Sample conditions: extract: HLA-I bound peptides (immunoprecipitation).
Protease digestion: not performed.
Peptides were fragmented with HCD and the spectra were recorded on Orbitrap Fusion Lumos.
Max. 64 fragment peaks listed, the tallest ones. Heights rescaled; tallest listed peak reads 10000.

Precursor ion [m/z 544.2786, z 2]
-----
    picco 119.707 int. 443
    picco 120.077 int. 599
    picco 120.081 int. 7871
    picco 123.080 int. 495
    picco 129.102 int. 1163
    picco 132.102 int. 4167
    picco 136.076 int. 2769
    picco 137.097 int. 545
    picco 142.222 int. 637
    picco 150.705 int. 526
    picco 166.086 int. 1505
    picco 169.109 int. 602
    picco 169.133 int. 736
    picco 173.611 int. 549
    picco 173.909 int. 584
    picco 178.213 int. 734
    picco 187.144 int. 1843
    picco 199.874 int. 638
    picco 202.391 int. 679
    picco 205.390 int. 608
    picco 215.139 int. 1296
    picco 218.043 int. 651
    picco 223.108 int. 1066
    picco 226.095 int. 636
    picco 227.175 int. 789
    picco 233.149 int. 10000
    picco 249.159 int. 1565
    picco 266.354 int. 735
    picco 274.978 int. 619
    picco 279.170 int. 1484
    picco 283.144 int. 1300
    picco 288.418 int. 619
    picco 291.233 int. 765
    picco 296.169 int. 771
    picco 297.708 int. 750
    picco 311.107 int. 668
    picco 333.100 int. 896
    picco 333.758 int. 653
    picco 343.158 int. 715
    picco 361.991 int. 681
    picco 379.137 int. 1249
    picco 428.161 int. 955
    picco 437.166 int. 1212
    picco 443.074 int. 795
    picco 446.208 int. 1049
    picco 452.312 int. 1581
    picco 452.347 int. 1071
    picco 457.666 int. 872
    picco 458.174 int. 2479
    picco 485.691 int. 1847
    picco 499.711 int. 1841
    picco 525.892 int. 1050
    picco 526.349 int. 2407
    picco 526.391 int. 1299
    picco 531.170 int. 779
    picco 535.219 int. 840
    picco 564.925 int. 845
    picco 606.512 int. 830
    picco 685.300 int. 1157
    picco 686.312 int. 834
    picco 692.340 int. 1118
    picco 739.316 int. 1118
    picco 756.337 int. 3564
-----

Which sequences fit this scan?
FYM(+15.99)INAVTL - confident, 99%

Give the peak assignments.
[(120.081, "immonium F"), (132.102, "y1"), (136.076, "immonium Y"), (215.139, "y2-H2O"), (233.149, "y2"), (283.144, "a2"), (311.107, "YM(+15.99) internal"), (446.208, "M(+15.99)INA internal"), (458.174, "b3"), (685.300, "b5"), (692.340, "b6-CH4SO"), (739.316, "b6-NH3"), (756.337, "b6")]

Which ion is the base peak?
m/z 233.149 = y2; the last 2 residues (TL), charge 1+.

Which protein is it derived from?
Unconventional myosin-Vb (MYO5B, Q9ULV0), residues 1686 to 1694.

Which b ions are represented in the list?
b3, b5 and b6.

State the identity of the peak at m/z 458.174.
The peak at m/z 458.174 belongs to b3, i.e. the first 3 residues (FYM), charge 1+.